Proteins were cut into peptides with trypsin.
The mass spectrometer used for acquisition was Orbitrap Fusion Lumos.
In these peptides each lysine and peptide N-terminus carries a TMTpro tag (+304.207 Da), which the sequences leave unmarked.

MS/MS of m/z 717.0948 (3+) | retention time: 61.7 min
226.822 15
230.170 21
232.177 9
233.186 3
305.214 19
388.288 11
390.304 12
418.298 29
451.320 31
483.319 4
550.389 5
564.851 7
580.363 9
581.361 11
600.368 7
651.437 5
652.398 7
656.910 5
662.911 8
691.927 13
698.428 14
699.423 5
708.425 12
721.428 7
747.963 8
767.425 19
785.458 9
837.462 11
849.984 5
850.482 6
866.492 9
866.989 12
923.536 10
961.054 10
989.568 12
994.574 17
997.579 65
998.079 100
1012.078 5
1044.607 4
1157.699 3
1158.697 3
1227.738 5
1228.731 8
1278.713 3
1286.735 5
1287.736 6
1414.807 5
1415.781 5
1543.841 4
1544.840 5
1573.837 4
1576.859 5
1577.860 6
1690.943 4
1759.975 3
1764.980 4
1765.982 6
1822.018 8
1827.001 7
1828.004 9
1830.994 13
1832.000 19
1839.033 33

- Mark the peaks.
  y1 +K = 451.320; y2 +E = 580.363; y3 +Q = 708.425; y4 +E = 837.462; y6(2+) +KL = 691.927; y9(2+) +YAD = 866.492; b1 +I = 418.298; b2 +Y = 581.361; b3 +A = 652.398; b4 +D = 767.425; b5(2+) +K = 600.368; b6(2+) +L = 656.910; b7(2+) +E = 721.428; b8(2+) +Q = 785.458; b9(2+) +E = 849.984; a1 = 390.304; whole tag = 305.214; b9(2+) iso1 = 850.482; y9(2+) iso1 = 866.989

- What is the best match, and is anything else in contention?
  {"IYADKLEQEK": "99%"}

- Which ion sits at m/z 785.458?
  The peak at m/z 785.458 is assigned to b8(2+), which represents the first 8 residues (IYADKLEQ), charge 2+.

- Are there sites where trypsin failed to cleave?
  Missed cleavages: 1; C-terminal to K5.